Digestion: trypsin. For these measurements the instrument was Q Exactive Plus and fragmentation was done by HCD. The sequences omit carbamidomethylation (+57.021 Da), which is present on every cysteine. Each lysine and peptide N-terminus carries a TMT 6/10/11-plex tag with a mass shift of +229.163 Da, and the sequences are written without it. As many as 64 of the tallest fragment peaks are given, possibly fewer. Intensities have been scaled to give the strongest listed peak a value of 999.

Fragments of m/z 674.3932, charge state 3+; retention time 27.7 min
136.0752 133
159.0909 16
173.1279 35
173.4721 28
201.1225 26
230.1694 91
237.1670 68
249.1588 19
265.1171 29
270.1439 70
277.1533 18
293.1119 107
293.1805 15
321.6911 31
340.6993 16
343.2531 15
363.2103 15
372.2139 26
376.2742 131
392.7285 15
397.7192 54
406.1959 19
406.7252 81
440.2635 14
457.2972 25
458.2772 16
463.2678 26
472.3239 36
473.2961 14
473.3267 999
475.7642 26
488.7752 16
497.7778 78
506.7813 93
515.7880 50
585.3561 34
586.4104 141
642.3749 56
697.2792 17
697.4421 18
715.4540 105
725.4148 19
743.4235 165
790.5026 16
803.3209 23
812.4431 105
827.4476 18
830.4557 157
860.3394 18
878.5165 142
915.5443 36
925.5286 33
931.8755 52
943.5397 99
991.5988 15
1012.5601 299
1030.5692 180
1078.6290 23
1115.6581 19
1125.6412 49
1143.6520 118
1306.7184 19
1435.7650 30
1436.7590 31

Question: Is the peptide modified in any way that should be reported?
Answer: No, there is none to report.

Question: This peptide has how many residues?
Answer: A total of 14 residues.

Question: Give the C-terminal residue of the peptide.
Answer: K = lysine.

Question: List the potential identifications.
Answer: LNQGTSISIYELPK
Probability: 0.99

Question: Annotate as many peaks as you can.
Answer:
ion	m/z
y2	473.3267
b8-18	1012.5601
b8	1030.5692
b5	743.4235
b6	830.4557
y5	878.5165
y3	586.4104
imm(Y)	136.0752
y1	376.2742
b9	1143.6520
int. YE	293.1119
b6-18	812.4431
y4	715.4540
b7	943.5397
intact tag	230.1694
y2^2	237.1670
b4	642.3749
b9-18	1125.6412
a7	915.5443
int. SI-28	173.1279
b3	585.3561
b7-18	925.5286
b11 iso1	1436.7590
b11	1435.7650
int. YE-28	265.1171
int. SI	201.1225
b2	457.2972
y7	1078.6290
a9	1115.6581
int. IY-28	249.1588
b10	1306.7184
int. IYE	406.1959
b5-18	725.4148
int. IY	277.1533
y4-18	697.4421
y6	991.5988
b1	343.2531

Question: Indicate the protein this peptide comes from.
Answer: Eukaryotic translation initiation factor 3 subunit B (PRT1, G0RXS6, Chaetomium thermophilum), residues 329 to 342.

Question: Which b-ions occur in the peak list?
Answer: b1, b2, b3, b4, b5, b6, b7, b8, b9, b10 and b11.